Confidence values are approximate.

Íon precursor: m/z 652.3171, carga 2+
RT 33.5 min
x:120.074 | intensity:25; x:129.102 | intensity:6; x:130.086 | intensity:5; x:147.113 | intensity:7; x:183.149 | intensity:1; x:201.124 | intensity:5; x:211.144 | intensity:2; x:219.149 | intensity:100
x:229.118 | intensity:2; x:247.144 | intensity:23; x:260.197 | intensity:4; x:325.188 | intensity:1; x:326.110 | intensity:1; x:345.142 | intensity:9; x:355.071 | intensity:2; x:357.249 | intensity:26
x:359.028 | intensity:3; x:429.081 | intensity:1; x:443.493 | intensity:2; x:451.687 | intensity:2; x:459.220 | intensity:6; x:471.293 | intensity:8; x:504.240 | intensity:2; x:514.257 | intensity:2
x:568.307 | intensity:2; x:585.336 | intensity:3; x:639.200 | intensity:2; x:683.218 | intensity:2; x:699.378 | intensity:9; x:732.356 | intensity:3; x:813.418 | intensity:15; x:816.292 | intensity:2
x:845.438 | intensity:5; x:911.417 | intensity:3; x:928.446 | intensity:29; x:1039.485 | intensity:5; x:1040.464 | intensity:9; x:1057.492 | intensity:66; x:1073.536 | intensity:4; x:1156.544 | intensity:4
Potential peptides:
* FVEDNNNNPLK (prob. 99%)
Chemical formula: C56H86N16O20 | Matched intensity: 81% | Backbone bonds with an ion: 9 of 10 | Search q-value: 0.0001 | Protein's organism: Plasmodium falciparum
Peak annotations: 147.113 = y1 | 260.197 = y2 | 357.249 = y3 | 471.293 = y4 | 585.336 = y5 | 699.378 = y6 | 813.418 = y7 | 928.446 = y8 | 1057.492 = y9 | 247.144 = b2 | 129.102 = y1-H2O | 130.086 = y1-NH3 | 568.307 = y5-NH3 | 911.417 = y8-NH3 | 1039.485 = y9-H2O | 1040.464 = y9-NH3 | 219.149 = a2 | 183.149 = PL-CO internal | 201.124 = VE-CO internal | 211.144 = PL internal | 229.118 = VE internal | 325.188 = NPL internal

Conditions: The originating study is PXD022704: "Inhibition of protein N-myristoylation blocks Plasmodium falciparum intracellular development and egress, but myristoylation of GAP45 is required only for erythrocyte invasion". The sample originates from Plasmodium falciparum 3D7. Recorded for this sample: strain: 3D7; material: schizont-stage parasites (saponin-lysed infected erythrocytes); treatment: vehicle (DMSO); time: 11 hours labelling, 34 to 45 hours post-invasion; medium: RPMI 1640 with Albumax II; extract: YnMyr-labelled proteins, neutravidin enriched. For digestion, trypsin was used. What were the spectra measured on? Q Exactive.